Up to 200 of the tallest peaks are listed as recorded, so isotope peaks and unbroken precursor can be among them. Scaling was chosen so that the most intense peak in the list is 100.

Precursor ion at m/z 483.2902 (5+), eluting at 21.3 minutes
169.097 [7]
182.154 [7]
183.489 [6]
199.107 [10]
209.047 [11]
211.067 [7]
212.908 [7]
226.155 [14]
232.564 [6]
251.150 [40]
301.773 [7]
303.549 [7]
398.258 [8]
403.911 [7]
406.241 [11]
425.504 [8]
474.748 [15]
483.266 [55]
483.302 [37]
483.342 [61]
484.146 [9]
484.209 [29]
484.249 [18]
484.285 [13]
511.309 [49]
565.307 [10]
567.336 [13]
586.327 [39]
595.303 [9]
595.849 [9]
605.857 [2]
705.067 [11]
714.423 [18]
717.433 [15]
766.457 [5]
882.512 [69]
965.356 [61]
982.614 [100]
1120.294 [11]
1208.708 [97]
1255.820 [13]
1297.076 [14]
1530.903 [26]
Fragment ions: 169.10 int. PA, 226.16 int. KP, 406.24 b8++, 586.33 b6, 595.85 y11-H2O++, 714.42 b7, 717.43 y13++, 882.51 b9, 982.61 y9, 1208.71 y11, 1530.90 y14
Putative IDs:
  SARLSAKPAPPKPEPRPKKASAK (90%)
Molecular formula: C107H186N34O29; Calculated monoisotopic mass: 2411.4125 Da; Backbone bonds with an ion: 7 of 22; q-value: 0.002; From protein: High mobility group nucleosome-binding domain-containing protein 4 (HMGN4, O00479); Location: 25-47; Neutral mass: 2411.415 Da

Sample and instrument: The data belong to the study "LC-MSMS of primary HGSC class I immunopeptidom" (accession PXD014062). Sample from Homo sapiens. Recorded for this sample: material: ovarian tumor tissue; clinical group: high-grade serous ovarian carcinoma; extract: MHC class I immunoprecipitated peptides (W6/32). The spectra come from peptides that were not subjected to protease digestion. The measurements were made on Q Exactive HF.